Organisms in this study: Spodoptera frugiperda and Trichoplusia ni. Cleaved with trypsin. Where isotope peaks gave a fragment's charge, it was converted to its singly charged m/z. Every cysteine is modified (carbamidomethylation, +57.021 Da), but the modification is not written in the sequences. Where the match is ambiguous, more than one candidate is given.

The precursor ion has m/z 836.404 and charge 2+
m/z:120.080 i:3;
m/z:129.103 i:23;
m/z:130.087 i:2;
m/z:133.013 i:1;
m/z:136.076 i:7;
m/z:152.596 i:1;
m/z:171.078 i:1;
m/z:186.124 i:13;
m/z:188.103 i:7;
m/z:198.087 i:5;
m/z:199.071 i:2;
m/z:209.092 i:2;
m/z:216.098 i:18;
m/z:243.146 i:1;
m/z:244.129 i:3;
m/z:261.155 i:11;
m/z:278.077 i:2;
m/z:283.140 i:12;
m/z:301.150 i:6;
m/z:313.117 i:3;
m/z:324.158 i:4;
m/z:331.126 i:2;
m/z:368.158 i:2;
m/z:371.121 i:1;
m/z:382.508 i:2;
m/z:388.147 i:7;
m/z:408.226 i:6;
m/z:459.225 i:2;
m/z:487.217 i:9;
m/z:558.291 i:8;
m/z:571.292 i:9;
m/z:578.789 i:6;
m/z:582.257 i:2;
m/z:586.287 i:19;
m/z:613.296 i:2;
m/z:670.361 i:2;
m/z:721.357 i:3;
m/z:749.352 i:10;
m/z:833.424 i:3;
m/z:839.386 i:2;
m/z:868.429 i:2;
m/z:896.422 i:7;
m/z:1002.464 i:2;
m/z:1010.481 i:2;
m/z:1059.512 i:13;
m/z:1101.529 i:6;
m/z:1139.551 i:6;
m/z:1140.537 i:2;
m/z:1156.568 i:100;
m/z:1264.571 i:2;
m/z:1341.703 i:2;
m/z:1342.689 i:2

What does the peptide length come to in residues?
The peptide is 14 residues long.

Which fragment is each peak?
261.155 [y2+ +NK], 408.226 [y3+ +F], 571.292 [y4+ +Y], 670.361 [y5+ +V], 833.424 [y6+ +Y], 1059.512 [y8+ +PE], 1156.568 [y9+ +P], 578.789 [y9++], 1341.703 [y11+ +GK], 216.098 [b2+ +NT], 331.126 [b3+ +D], 388.147 [b4+ +G], 613.296 [b6+ +KP], 839.386 [b8+ +PE], 1002.464 [b9+ +Y], 1101.529 [b10+ +V], 1264.571 [b11+ +Y], 129.103 [y1-H2O+], 130.087 [y1-NH3+], 243.146 [y2-H2O+], 244.129 [y2-NH3+], 1139.551 [y9-NH3+], 198.087 [b2-H2O+], 199.071 [b2-NH3+], 313.117 [b3-H2O+], 371.121 [b4-NH3+], 188.103 [a2+], 186.124 [int. GK], 301.150 [int. DGK], 324.158 [int. PPE], 487.217 [int. PPEY], 586.287 [int. PPEYV], 749.352 [int. PPEYVY], 120.080 [imm. F], 136.076 [imm. Y]

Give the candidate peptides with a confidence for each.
{"NTDGKPPEYVYFNK": "99%"}

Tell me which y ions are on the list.
y2, y3, y4, y5, y6, y8, y9 and y11.